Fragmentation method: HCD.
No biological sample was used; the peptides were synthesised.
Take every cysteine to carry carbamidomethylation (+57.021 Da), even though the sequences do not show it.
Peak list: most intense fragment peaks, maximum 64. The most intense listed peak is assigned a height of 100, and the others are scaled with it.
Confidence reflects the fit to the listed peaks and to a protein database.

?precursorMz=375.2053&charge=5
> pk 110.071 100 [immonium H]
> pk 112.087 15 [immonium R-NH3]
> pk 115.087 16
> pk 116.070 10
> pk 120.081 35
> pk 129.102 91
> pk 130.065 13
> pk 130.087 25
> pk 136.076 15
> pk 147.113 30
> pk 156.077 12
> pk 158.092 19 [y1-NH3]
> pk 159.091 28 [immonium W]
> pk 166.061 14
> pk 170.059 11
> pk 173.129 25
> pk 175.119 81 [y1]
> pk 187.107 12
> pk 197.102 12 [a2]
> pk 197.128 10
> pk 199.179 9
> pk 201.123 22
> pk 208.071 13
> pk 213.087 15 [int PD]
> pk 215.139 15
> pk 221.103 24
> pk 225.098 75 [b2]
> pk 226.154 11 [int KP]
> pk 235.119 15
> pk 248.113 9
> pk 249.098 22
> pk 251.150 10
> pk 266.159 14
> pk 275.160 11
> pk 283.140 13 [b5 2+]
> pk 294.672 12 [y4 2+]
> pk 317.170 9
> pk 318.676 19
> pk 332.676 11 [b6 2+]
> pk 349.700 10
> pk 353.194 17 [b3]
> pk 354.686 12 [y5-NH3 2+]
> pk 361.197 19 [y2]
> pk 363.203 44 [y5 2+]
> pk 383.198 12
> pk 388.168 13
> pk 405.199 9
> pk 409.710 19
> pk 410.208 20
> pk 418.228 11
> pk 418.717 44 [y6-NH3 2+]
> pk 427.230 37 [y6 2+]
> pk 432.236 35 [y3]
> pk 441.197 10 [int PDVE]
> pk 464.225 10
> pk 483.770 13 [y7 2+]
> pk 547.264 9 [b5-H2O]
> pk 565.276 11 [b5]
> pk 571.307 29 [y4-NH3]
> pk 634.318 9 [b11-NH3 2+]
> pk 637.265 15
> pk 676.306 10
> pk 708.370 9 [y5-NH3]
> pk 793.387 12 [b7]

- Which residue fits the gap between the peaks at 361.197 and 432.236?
  The spacing of 71.039 matches alanine (A), whose residue mass is 71.037.

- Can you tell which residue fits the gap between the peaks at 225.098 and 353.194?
  Measured gap 128.096 versus residue mass 128.095: a match to lysine (K).

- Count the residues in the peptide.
  The peptide is 15 residues long.

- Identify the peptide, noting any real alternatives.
  SHKPDVELIQHRAWR [99%]

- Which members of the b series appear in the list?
  b2, b3, b5, b6 and b7.